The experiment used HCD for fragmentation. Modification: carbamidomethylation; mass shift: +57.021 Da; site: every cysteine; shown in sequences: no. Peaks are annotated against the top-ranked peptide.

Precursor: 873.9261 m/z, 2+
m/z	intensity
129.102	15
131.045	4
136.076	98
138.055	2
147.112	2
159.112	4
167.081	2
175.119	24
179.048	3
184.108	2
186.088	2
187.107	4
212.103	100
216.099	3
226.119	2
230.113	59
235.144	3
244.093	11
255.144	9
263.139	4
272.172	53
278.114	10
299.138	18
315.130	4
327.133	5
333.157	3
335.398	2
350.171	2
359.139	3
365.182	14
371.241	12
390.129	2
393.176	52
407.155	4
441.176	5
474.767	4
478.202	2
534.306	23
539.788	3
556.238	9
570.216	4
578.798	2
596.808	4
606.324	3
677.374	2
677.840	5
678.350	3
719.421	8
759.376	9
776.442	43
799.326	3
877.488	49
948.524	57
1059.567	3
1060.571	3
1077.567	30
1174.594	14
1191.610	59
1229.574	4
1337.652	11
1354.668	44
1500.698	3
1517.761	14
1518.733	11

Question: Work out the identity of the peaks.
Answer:
212.103: b2-H2O+
136.076: immonium Y
1191.610: y11+
230.113: b2+
948.524: y9+
272.172: y2+
393.176: b3+
877.488: y8+
1354.668: y12+
776.442: y7+
1077.567: y10+
175.119: y1+
534.306: y4+
299.138: internal-YY-CO
1174.594: y11-NH3+
365.182: a3+
371.241: y3+
244.093: internal-NE
1337.652: y12-NH3+
278.114: internal-YN
255.144: y2-NH3+
556.238: b4+
759.376: y13++
719.421: y6+
677.840: y12++
441.176: internal-YYN
327.133: internal-YY
315.130: internal-NEA
407.155: internal-YNE
263.139: internal-VY
131.045: b1+
570.216: internal-YYNE
474.767: y9++
1060.571: y10-H2O+ iso1
1059.567: y10-H2O+
235.144: internal-VY-CO
799.326: b6+
216.099: internal-TGG
1500.698: y13-NH3+

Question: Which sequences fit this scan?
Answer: [Carbamyl]-SVYYNEATGGKYVPR [very high, 99%]

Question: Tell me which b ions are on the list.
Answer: b1, b2, b3, b4 and b6.

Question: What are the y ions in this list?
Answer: y1, y2, y3, y4, y6, y7, y8, y9, y10, y11, y12 and y13.

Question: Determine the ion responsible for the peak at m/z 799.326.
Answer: m/z 799.326 = b6+; the first 6 residues (SVYYNE), charge 1+.

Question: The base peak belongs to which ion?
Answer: Peak at m/z 212.103, assigned b2-H2O+: the first 2 residues (SV), charge 1+ after loss of water.